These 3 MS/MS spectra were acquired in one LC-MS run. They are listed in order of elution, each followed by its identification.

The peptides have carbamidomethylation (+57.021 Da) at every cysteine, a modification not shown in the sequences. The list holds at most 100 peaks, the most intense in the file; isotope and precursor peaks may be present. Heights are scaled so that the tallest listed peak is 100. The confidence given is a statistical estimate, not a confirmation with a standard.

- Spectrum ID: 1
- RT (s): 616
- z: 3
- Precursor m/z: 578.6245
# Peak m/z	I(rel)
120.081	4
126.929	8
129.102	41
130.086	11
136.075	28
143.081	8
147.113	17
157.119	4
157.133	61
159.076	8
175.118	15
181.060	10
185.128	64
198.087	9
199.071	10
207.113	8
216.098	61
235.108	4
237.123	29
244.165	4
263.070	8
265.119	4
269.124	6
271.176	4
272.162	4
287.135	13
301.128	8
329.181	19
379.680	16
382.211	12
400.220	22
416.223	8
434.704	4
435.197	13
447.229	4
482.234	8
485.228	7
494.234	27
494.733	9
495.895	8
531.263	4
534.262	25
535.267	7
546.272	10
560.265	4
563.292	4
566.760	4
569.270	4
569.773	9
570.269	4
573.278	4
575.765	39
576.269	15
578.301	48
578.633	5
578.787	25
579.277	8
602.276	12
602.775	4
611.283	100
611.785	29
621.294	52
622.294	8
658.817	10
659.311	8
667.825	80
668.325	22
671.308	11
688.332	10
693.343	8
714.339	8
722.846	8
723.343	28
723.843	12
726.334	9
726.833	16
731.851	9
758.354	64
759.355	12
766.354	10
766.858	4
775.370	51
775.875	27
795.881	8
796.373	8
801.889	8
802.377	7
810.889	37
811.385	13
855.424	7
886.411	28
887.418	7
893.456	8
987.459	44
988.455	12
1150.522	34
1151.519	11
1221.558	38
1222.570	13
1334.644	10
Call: IASQIAYTQHSSGQSR
Probability: 99%
Not ruled out: n/a
Peak labels: immonium Y at 136.075, a2 at 157.133, int(AS) at 159.076, y1 at 175.118, b2 at 185.128, int(SQ-H2O) at 198.087, int(AY-CO) at 207.113, int(SQ) at 216.098, int(AY) at 235.108, int(YT-CO) at 237.123, a3 at 244.165, int(YT) at 265.119, int(ASQ-H2O) at 269.124, b3 at 272.162, int(ASQ) at 287.135, int(SQI) at 329.181, y7(2+) at 379.680, b4-H2O at 382.211, b4 at 400.220, y8-H2O(2+) at 434.704, y8-NH3(2+) at 435.197, y4 at 447.229, y9-H2O(2+) at 485.228, y9(2+) at 494.234, y9(2+) iso1 at 494.733, y5 at 534.262, y5 iso1 at 535.267, y10-H2O(2+) at 566.760, y10(2+) at 575.765, y10(2+) iso1 at 576.269, y11-H2O(2+) at 602.276, y11-H2O(2+) iso1 at 602.775, y11(2+) at 611.283, y11(2+) iso1 at 611.785, y6 at 621.294, y6 iso1 at 622.294, y12-H2O(2+) at 658.817, y12(2+) at 667.825, y12(2+) iso1 at 668.325, y13-H2O(2+) at 722.846, y13-NH3(2+) at 723.343, y13-NH3(2+) iso1 at 723.843, y13(2+) at 731.851, y7 at 758.354, y7 iso1 at 759.355, y14(2+) at 775.370, y14(2+) iso1 at 775.875, y15-H2O(2+) at 801.889, y15-NH3(2+) at 802.377, y15(2+) at 810.889, y15(2+) iso1 at 811.385, y8 at 886.411, y8 iso1 at 887.418, y9 at 987.459, y9 iso1 at 988.455, y10 at 1150.522, y10 iso1 at 1151.519, y11 at 1221.558, y11 iso1 at 1222.570, y12 at 1334.644

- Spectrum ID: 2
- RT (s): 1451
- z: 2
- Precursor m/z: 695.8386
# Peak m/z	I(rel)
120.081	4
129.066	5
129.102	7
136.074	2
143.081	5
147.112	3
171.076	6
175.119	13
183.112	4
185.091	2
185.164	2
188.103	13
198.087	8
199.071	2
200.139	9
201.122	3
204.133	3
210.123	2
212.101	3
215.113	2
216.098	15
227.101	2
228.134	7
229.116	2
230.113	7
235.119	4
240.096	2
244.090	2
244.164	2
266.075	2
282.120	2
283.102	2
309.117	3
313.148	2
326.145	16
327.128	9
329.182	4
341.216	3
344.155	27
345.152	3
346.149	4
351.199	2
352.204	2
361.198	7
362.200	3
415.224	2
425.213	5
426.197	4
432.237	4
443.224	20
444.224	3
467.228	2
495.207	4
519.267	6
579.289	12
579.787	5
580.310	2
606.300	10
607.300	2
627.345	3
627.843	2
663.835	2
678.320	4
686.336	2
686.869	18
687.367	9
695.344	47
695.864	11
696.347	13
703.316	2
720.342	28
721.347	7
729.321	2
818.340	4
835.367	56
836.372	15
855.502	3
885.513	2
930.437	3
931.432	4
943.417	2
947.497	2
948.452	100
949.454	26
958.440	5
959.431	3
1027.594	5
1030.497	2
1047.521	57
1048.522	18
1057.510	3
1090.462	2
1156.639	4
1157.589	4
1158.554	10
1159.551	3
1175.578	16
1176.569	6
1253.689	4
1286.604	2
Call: NTQVIDNSSAWR
Probability: 99%
Not ruled out: n/a
Peak labels: y1 at 175.119, a2 at 188.103, b2-H2O at 198.087, b2-NH3 at 199.071, int(QV-CO) at 200.139, int(ID-CO) at 201.122, int(TQ-H2O) at 212.101, b2 at 216.098, int(QV) at 228.134, int(ID) at 229.116, int(TQ) at 230.113, b3-H2O at 326.145, b3-NH3 at 327.128, int(TQV) at 329.182, int(QVI) at 341.216, b3 at 344.155, int(SAW) at 345.152, y2 at 361.198, y2 iso1 at 362.200, b4-H2O at 425.213, b4-NH3 at 426.197, y3 at 432.237, b4 at 443.224, b4 iso1 at 444.224, y4 at 519.267, y10-H2O(2+) at 579.289, y10-H2O(2+) iso1 at 579.787, y5 at 606.300, y5 iso1 at 607.300, y6-NH3 at 703.316, y6 at 720.342, y6 iso1 at 721.347, y7-NH3 at 818.340, y7 at 835.367, y7 iso1 at 836.372, y8-H2O at 930.437, y8-NH3 at 931.432, y8 at 948.452, y8 iso1 at 949.454, y9 at 1047.521, y9 iso1 at 1048.522, y10-NH3 at 1158.554, y10-NH3 iso1 at 1159.551, y10 at 1175.578

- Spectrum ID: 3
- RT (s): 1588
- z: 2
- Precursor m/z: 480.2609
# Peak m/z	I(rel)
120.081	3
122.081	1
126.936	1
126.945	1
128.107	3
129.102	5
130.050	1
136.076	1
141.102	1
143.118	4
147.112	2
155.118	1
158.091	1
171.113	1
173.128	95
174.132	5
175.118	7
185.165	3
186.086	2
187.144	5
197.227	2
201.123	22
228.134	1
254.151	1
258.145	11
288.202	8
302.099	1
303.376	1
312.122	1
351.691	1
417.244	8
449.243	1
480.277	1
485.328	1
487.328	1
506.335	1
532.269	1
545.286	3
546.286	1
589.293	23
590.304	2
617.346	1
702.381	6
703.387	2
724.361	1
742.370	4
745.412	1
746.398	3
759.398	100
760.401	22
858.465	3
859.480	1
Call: TVGLGDELR
Probability: 99%
Not ruled out: n/a
Peak labels: int(GL-CO) at 143.118, y1-NH3 at 158.091, int(GL) at 171.113, a2 at 173.128, a2 iso1 at 174.132, y1 at 175.118, b2 at 201.123, int(GLG) at 228.134, b3 at 258.145, y2 at 288.202, int(GDE) at 302.099, y6(2+) at 351.691, y3 at 417.244, y4 at 532.269, y5 at 589.293, y6 at 702.381, y6 iso1 at 703.387, y7-NH3 at 742.370, y7 at 759.398, y7 iso1 at 760.401, y8 at 858.465

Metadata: Proteins were cut into peptides with trypsin. These are HCD spectra.